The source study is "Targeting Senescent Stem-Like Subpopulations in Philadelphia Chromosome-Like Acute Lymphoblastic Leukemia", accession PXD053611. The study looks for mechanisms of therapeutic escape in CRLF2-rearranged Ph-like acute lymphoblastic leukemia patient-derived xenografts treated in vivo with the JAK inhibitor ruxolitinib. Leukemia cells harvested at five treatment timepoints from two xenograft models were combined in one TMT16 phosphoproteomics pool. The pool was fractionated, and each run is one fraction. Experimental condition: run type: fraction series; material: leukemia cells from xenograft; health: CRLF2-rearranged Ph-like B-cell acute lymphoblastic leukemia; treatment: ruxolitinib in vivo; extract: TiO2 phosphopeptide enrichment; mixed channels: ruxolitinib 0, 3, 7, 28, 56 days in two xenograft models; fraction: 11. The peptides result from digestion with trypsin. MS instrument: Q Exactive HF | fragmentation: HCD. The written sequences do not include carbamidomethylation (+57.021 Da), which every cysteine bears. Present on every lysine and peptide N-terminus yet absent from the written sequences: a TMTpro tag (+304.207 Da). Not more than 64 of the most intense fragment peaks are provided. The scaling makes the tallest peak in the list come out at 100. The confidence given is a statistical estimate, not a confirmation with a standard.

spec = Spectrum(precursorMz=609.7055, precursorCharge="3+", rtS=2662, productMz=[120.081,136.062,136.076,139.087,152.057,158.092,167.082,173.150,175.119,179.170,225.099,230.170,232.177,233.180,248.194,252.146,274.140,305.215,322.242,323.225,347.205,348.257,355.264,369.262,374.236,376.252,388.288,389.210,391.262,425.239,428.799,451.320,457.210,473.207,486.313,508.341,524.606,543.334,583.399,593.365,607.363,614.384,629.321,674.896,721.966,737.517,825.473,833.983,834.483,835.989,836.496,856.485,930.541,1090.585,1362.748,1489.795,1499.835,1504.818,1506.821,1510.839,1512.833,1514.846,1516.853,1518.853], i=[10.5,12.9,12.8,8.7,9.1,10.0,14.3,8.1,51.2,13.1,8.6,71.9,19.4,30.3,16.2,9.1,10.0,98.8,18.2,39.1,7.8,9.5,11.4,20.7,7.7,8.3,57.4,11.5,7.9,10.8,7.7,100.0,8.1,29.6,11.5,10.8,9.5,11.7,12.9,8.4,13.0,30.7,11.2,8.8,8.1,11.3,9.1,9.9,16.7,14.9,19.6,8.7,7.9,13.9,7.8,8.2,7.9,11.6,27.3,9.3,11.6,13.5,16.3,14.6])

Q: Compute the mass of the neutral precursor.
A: It comes to 1826.095 Da, via (m/z − 1.00728) × 3.

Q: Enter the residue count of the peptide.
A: 7 amino acid residues.

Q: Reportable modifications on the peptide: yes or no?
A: No, none to report.

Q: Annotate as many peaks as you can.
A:
451.320,y1
614.384,y2
856.485,y4
1090.585,y6
737.517,b1
369.262,b1^2
486.313,b3^2
543.334,b4^2
607.363,b5^2
120.081,immonium F
136.076,immonium Y
305.215,whole tag

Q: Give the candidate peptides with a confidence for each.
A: KFSNQYK
Certainty: confident, 98%
Other candidates: none in contention